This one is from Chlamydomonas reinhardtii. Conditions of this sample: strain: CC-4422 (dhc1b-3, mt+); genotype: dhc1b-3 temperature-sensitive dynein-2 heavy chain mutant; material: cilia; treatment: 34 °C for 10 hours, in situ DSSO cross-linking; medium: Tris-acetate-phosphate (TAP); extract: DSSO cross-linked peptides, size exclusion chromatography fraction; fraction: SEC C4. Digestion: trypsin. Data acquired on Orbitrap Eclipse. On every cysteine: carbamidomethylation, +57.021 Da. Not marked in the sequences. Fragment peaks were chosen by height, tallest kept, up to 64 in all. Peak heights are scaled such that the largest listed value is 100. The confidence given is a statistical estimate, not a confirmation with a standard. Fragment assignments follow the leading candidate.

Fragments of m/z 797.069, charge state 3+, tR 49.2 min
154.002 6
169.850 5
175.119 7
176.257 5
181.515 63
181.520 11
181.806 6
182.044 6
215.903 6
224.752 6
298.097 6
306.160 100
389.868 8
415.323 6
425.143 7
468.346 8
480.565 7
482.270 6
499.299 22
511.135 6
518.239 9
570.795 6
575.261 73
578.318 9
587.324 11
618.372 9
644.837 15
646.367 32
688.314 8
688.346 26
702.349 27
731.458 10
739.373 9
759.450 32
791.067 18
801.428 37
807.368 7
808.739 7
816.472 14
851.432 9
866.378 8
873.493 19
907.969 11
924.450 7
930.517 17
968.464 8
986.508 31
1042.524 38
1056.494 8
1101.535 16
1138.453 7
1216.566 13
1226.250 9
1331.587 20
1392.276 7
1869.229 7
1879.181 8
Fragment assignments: y2 = 306.160, y5 = 575.261, b21 2+ = 1042.524, y7 = 801.428, b7 = 759.450, b6 = 646.367, y9 = 986.508, b14 2+ = 702.349, y6 = 688.346, b5 = 499.299, y12 = 1331.587, b9 = 873.493, precursor-H2O 3+ = 791.067, b10 = 930.517, y10 = 1101.535, b13 2+ = 644.837, b8 = 816.472, y11 = 1216.566, b12 2+ = 587.324, b18 2+ = 907.969, a7 = 731.458, b17 2+ = 851.432, y4 = 518.239, a6 = 618.372, b12-H2O 2+ = 578.318, y16-NH3 2+ = 807.368, y1 = 175.119, b5-NH3 = 482.270
Ranking:
#1 RASLAFLGGGKDDDGQLLGPDMR (firm, 99%)
Calculated monoisotopic mass: 2388.1856 Da
Backbone bonds with an ion: 16 of 22
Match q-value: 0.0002
Protein match: Ion transport domain-containing protein (CHLRE_10g434600v5, A0A2K3DA34)
Protein's organism: Chlamydomonas reinhardtii